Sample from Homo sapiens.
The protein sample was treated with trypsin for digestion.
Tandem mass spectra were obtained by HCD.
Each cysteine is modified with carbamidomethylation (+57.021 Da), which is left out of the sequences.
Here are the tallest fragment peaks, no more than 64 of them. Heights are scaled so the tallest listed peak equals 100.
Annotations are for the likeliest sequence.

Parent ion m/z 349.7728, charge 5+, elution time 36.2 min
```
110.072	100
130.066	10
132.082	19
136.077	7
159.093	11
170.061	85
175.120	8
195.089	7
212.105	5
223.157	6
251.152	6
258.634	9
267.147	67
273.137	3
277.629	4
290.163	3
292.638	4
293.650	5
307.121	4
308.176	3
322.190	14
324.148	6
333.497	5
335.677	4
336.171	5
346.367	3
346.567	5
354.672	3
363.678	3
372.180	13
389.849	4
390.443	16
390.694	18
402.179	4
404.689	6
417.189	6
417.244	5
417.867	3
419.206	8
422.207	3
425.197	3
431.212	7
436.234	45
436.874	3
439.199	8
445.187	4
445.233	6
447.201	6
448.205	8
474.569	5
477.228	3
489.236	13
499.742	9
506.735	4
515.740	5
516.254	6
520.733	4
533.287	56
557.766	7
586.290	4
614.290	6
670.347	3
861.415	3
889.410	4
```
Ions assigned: y1 = 175.120; y2 = 322.190; y3 = 436.234; y4 = 533.287; y4++ = 267.147; y5 = 670.347; y5++ = 335.677; y8++ = 489.236; y9++ = 557.766; y9+++ = 372.180; y10+++ = 417.867; y11+++ = 436.874; y12+++ = 474.569; b2 = 324.148; y3-NH3 = 419.206; y4-NH3++ = 258.634; precursor-NH3^5 = 346.367; internal GH = 195.089; internal PN = 212.105; internal HL-CO = 223.157; internal HL = 251.152; internal HLG = 308.176; internal HGSY = 445.187; internal HLGH = 445.233; immonium H = 110.072; immonium Y = 136.077; immonium W = 159.093; precursor-NH3^5 isotope = 346.567
Top hit: WHLGHHGSYHPNFR, firm
Modified residues: none
Elemental formula: C81H105N27O18
Precursor error: +8.3 ppm
Share of listed intensity explained: 59%
Protein: Arylsulfatase G (ARSG, Q96EG1)
Measured neutral mass: 1743.828 Da